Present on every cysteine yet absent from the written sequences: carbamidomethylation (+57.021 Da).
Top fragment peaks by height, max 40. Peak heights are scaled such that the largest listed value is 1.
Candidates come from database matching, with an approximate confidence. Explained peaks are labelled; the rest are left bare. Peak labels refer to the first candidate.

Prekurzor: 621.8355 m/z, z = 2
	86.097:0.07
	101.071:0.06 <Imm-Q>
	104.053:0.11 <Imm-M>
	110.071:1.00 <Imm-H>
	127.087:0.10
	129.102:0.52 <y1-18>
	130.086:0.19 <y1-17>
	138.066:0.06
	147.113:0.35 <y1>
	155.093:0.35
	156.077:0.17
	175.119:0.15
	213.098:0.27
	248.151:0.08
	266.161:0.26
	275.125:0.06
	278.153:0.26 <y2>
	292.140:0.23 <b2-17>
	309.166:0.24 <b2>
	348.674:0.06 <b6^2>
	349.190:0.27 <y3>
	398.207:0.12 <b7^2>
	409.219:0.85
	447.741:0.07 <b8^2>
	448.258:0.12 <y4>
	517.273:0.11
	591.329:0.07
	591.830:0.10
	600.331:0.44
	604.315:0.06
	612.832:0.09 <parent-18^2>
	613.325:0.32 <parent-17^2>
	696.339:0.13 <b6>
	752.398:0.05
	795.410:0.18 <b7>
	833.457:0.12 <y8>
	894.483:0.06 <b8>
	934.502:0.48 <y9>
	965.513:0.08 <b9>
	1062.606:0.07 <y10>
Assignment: [Carbamyl]-HKTTGQVVAMK
Confidence: 99%
Modifications: carbamylation on the N-terminus | Calculated mass: 1241.6550 Da | Share of listed intensity explained: 61% | Backbone bonds with an ion: 8 of 10 | Protein match: Cyclin-dependent kinase 1 (CDK1, P06493) | Protein positions: 23-33 | Neutral mass: 1241.656 Da | Stretches of unproven order: T4-Q6

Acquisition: The sample analysed here came from Homo sapiens. Experimental condition: strain: LoVo. Peptides were generated by digestion with trypsin. Dissociation method: HCD.